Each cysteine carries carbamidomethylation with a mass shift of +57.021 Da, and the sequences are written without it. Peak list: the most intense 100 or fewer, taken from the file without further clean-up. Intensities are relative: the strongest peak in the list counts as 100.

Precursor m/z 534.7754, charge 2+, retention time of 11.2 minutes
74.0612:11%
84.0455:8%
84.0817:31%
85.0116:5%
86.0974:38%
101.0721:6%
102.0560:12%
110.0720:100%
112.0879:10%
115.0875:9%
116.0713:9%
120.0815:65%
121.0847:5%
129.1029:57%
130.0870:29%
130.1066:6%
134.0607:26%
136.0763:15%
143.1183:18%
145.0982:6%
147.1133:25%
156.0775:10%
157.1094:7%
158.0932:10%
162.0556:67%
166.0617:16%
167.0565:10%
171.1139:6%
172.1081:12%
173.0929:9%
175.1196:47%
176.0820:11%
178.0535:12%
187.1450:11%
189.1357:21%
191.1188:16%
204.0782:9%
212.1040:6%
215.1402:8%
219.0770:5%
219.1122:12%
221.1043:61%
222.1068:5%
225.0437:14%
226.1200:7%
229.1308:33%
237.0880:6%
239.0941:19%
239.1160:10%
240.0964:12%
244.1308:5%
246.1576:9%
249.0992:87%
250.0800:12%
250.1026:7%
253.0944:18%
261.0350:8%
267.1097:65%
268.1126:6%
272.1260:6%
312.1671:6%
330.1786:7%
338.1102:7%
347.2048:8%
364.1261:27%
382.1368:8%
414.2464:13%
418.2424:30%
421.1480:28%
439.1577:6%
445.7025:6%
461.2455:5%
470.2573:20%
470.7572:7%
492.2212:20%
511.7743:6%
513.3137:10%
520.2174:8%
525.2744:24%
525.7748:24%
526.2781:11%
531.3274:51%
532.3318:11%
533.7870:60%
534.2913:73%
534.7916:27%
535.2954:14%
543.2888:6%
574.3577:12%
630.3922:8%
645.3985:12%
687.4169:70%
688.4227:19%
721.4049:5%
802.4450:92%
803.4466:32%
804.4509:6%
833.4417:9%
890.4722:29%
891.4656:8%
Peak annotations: [(175.1196, "y(1) +R"), (246.1576, "y(2) +A"), (347.2048, "y(3) +T"), (418.2424, "y(4) +A"), (531.3274, "y(5) +I"), (630.3922, "y(6) +V"), (687.4169, "y(7) +G"), (802.4450, "y(8) +D"), (470.2573, "y(9)^2+ +H"), (267.1097, "b(2) +EH"), (382.1368, "b(3) +D"), (439.1577, "b(4) +G"), (157.1094, "y(1)-H2O"), (158.0932, "y(1)-NH3"), (229.1308, "y(2)-NH3"), (330.1786, "y(3)-NH3"), (513.3137, "y(5)-H2O"), (461.2455, "y(9)-H2O^2+"), (249.0992, "b(2)-H2O"), (364.1261, "b(3)-H2O"), (421.1480, "b(4)-H2O"), (520.2174, "b(5)-H2O"), (102.0560, "a(1)"), (239.1160, "a(2)"), (145.0982, "AT-CO internal"), (173.0929, "AT internal"), (226.1200, "ATA-H2O internal"), (244.1308, "ATA internal"), (253.0944, "HD internal"), (272.1260, "DGV internal"), (74.0612, "imm(T)"), (84.0455, "imm(E-H2O)"), (86.0974, "imm(L/I)"), (110.0720, "imm(H)"), (112.0879, "imm(R-NH3)"), (250.1026, "b(2)-H2O iso1"), (268.1126, "b(2) iso1"), (470.7572, "y(9)^2+ iso1"), (532.3318, "y(5) iso1"), (688.4227, "y(7) iso1"), (803.4466, "y(8) iso1"), (804.4509, "y(8) iso2")]
Suggested sequence: EHDGVIATAR (confidence 99%)
PTMs: none; Formula: C44H73N15O16; Monoisotopic mass: 1067.5360 Da; Share of listed intensity explained: 48%; Bond coverage: 9 of 9; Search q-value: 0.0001; Precursor neutral mass: 1067.536 Da; Order taken from the database: none

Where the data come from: Organisms in this study: Candidatus Kuenenia stuttgartensis and Candidatus Brocadia sapporoensis. Sample details: material: enrichment culture biomass. The proteins underwent trypsin digestion. Precursors were fragmented using HCD; instrument: Q Exactive.